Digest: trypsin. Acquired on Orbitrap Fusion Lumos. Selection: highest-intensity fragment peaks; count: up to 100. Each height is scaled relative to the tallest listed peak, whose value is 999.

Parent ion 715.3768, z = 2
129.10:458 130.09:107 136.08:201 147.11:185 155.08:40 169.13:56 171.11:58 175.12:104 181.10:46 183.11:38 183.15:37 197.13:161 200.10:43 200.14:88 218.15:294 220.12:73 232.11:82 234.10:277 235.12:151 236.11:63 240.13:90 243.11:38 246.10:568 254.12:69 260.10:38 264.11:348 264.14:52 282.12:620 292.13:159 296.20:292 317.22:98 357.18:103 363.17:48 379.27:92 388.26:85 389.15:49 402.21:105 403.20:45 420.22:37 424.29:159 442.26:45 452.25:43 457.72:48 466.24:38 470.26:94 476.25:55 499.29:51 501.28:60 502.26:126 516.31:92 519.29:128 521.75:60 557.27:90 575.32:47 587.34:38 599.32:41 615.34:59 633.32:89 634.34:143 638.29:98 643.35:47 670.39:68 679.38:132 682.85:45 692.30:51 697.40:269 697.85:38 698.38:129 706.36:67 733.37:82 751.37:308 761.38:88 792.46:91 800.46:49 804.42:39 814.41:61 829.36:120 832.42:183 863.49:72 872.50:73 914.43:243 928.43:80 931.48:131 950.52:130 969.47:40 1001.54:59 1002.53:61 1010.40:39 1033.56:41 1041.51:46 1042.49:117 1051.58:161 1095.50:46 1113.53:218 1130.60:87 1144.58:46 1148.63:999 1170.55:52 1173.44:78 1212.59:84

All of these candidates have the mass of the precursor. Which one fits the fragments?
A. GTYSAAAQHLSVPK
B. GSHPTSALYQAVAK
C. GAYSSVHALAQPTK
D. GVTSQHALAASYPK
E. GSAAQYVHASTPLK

B; GSHPTSALYQAVAK. Counting the matched b and y ions gives 1 for A, 21 for B, 3 for C, 1 for D and 3 for E.

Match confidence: 99%
Fragment ions:
y1-H2O	129.10
y1-NH3	130.09
immonium Y	136.08
y1	147.11
internal-AV	171.11
internal-QA	200.10
y2-H2O	200.14
y2	218.15
internal-HP	235.12
a3	254.12
b3-H2O	264.11
internal-YQ-CO	264.14
b3	282.12
internal-YQ	292.13
y3	317.22
internal-PTSA	357.18
internal-YQA	363.17
y4	388.26
b9++	457.72
internal-PTSAL	470.26
internal-ALYQ	476.25
y5-NH3	499.29
y5	516.31
b10++	521.75
b11++	557.27
b13-H2O++	633.32
y12-H2O++	634.34
b7	638.29
y6	679.38
b8	751.37
y7	792.46
y8	863.49
b9	914.43
y9	950.52
y10-H2O	1033.56
b10	1042.49
y10	1051.58
b11	1113.53
y11	1148.63
b12	1212.59